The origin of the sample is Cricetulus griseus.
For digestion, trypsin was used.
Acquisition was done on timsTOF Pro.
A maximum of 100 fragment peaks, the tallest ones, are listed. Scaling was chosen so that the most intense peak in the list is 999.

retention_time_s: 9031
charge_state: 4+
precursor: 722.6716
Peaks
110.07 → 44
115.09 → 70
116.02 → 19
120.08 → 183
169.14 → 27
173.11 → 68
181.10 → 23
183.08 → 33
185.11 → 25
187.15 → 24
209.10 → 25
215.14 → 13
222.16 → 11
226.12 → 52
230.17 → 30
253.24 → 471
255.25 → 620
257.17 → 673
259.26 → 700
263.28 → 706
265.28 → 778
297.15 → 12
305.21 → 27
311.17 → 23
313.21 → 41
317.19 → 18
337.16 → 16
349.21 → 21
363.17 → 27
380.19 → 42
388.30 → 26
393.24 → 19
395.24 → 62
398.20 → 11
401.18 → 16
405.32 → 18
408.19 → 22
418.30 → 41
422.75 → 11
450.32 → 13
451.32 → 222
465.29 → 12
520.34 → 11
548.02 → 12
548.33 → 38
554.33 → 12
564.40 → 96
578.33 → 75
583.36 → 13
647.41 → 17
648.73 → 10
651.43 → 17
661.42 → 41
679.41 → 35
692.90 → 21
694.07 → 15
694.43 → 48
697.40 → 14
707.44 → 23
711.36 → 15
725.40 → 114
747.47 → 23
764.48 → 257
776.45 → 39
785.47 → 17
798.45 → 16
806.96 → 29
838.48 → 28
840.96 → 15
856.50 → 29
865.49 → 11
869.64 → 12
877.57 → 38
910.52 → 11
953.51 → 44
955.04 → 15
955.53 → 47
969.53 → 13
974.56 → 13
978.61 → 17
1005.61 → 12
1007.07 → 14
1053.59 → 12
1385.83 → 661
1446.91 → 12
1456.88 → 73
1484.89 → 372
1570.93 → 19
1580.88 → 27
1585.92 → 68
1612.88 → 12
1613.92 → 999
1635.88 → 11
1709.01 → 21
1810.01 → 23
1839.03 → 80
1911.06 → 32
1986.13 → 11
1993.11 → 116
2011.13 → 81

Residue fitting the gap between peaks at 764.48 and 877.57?
A residue mass of 113.08, that of leucine or isoleucine (L/I), matches the observed gap of 113.09.

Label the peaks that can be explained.
y1: 451.32
y2: 564.40
y4: 764.48
y5: 877.57
y6: 978.61
b1: 418.30
b2: 578.33
b3: 725.40
b4: 838.48
b5: 953.51
b6: 1385.83
b7: 1484.89
b8: 1613.92
b10: 1839.03
b11^2+: 955.53
b12: 2011.13
y4-NH3: 747.47
b8-H2O^2+: 798.45
b12-H2O: 1993.11
b13-H2O^2+: 1053.59
a3: 697.40
a7: 1456.88
a8: 1585.92
internal PQAT: 398.20
internal LDK(+304.21): 661.42
internal DK(+304.21)VE: 776.45
imm F: 120.08
cleaved tag: 305.21

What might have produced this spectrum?
(+304.21)-LC(+57.02)FLDK(+304.21)VEPQATIAEIK(+304.21) [99%]